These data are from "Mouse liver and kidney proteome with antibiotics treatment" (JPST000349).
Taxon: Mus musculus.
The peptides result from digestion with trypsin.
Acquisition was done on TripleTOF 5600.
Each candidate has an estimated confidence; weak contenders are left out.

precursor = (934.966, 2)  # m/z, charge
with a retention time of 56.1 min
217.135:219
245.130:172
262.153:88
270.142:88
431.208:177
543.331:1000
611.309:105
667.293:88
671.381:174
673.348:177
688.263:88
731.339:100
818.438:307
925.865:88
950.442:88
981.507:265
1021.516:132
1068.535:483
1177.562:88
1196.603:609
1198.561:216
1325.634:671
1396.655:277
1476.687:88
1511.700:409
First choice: LMIDAEQSYFQPAISR
Assignment confidence: 99%
Could also be: none in contention
Elemental formula: C83H129N21O26S; Monoisotopic mass: 1867.9138 Da; Intensity explained: 80%; Backbone bonds with an ion: 11 of 15; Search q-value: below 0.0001; From protein: Proline dehydrogenase 1, mitochondrial (Prodh, Q9WU79); Residues: 376-391; Taxon: Mus musculus
Fragment annotation: 262.153: y2, 543.331: y5, 671.381: y6, 818.438: y7, 981.507: y8, 1068.535: y9, 1196.603: y10, 1325.634: y11, 1396.655: y12, 1511.700: y13, 245.130: b2, 1198.561: b10, 1476.687: b13-H2O, 217.135: a2